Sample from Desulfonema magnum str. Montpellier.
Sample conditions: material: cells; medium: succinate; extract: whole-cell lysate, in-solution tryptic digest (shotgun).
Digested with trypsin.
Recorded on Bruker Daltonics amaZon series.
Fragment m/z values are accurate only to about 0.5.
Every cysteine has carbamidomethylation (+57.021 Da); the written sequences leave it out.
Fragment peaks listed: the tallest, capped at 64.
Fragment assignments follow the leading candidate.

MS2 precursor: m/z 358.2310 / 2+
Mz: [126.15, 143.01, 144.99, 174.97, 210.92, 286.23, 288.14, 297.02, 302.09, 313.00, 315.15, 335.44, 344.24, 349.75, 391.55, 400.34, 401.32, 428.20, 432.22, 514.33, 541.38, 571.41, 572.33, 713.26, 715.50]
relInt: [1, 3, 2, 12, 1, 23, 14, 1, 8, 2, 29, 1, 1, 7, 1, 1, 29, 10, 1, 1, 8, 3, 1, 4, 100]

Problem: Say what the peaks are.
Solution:
  174.97 y1
  288.14 y2
  401.32 y3
  571.41 y5
  286.23 y5++
  144.99 b2
  315.15 b4
  428.20 b5
  541.38 b6
  572.33 y5 13C

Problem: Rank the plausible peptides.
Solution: SGIGIIR (90%)